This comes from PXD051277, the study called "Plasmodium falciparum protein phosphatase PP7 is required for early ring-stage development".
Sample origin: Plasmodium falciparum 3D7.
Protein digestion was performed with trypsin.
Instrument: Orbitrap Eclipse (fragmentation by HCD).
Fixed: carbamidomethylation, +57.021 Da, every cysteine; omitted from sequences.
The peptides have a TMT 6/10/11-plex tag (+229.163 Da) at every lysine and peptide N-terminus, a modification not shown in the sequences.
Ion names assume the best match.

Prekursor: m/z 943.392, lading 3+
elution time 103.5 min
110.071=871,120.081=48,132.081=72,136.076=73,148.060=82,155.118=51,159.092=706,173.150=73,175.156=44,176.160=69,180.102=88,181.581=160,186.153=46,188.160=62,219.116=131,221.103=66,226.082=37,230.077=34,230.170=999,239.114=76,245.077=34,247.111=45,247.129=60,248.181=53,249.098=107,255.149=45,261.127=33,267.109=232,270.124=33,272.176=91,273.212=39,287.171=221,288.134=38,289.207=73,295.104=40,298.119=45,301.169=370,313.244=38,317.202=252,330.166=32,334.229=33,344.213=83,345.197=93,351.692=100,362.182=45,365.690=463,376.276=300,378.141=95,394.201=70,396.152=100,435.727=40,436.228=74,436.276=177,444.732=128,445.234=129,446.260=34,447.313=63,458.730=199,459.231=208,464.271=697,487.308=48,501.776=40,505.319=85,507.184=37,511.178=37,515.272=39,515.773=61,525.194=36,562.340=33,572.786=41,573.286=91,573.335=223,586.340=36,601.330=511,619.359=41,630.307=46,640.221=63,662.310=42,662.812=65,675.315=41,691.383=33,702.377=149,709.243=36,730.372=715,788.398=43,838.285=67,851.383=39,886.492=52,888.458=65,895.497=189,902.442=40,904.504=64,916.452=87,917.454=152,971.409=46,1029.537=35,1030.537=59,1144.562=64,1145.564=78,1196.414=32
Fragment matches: cleaved tag 230.17; immonium H 110.07; b4+ 730.37; immonium W 159.09; b2+ 464.27; b3+ 601.33; b4++ 365.69; b3++ 301.17; b1+ 317.20; internal-HE 267.11; a3+ 573.34; b5++ M+1 459.23; b5++ 458.73; a2+ 436.28; a4+ 702.38; internal-M(ox)V-CO 219.12; internal-HE-H2O 249.10; internal-EEH 396.15; internal-EEH-H2O 378.14; b5+ 916.45; y1+ 148.06; b7+ M+1 1145.56; internal-HE-CO 239.11; a1+ 289.21; a5+ 888.46; b7+ 1144.56; y2+ 247.13; immonium F 120.08; internal-M(ox)V 247.11; b7++ 572.79; b6++ 515.27; internal-DEEH 511.18; internal-EEHE 525.19; b6+ 1029.54; b2-H2O+ 446.26; internal-DN 230.08; internal-ED 245.08; internal-IM(ox) 261.13; y3-CH4SO+ 330.17
Top hit: SFHEWIDNQS(ph)EDEEHEIM(ox)VE
Probability correct: 90%
Also possible: -
PTMs: phosphorylation on S10 and oxidation on M18
Elemental formula: C115[13C]4H172N28[15N]O47PS
Theoretical neutral mass: 2827.1523 Da
Matched intensity: 66%
Backbone bonds with an ion: 9 of 19
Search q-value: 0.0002
Source protein: RNA-binding protein, putative (PF3D7_0728900, C0H4P9)
Position in protein: 473-492
Precursor neutral mass: 2827.154 Da